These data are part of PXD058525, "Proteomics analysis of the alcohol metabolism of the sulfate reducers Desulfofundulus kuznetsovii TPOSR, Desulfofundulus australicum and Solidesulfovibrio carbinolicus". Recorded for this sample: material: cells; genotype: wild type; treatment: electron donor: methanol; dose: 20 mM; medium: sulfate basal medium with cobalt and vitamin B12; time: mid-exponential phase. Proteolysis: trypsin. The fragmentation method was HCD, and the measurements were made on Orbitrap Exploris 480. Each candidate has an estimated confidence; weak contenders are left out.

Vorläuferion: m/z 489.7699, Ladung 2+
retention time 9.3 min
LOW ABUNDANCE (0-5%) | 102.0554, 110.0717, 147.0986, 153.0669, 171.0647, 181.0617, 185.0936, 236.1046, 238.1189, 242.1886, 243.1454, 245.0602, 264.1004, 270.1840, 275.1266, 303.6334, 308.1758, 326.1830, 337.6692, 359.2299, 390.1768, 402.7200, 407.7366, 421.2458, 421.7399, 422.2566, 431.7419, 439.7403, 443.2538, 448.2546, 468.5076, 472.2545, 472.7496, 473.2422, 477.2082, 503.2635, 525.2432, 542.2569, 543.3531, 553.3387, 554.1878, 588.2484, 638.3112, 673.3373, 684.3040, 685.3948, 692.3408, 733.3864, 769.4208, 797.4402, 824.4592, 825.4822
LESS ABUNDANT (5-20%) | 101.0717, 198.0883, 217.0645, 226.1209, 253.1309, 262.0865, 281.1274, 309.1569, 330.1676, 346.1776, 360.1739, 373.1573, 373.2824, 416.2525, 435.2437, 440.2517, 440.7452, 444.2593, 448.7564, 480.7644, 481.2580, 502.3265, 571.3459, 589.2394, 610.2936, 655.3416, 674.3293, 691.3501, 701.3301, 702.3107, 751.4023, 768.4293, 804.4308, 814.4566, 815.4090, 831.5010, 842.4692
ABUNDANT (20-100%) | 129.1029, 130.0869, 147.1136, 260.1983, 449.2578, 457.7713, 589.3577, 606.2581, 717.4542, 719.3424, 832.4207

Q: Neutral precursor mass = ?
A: First m/z − 1.00728, then × 2: 977.525 Da.

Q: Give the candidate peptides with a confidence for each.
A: {"M[Oxidation]NKSELIK": "99%"}

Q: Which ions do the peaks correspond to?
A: {"y(1)": 147.1136, "y(2)": 260.1983, "y(3)": 373.2824, "y(4)": 502.3265, "y(5)": 589.3577, "y(6)": 717.4542, "y(6)²⁺": 359.2299, "y(7)": 831.5010, "y(7)²⁺": 416.2525, "b(2)": 262.0865, "b(5)": 606.2581, "b(5)²⁺": 303.6334, "b(6)": 719.3424, "b(6)²⁺": 360.1739, "b(7)": 832.4207, "y(1)-H2O": 129.1029, "y(1)-NH3": 130.0869, "y(2)-H2O": 242.1886, "y(5)-H2O": 571.3459, "y(7)-NH3²⁺": 407.7366, "b(2)-CH4SO": 198.0883, "b(2)-NH3": 245.0602, "b(3)-CH4SO": 326.1830, "b(3)-NH3": 373.1573, "b(5)-CH4SO": 542.2569, "b(5)-H2O": 588.2484, "b(6)-CH4SO": 655.3416, "b(6)-H2O": 701.3301, "b(6)-NH3": 702.3107, "b(7)-CH4SO": 768.4293, "a(6)": 691.3501, "a(7)": 804.4308, "parent-CH4SO²⁺": 457.7713, "parent-H2O²⁺": 480.7644, "parent-NH3²⁺": 481.2580, "internal NK": 243.1454, "internal SEL": 330.1676, "internal SELI": 443.2538, "Imm-E": 102.0554}

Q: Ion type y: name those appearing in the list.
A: y1, y2, y3, y4, y5, y6 and y7.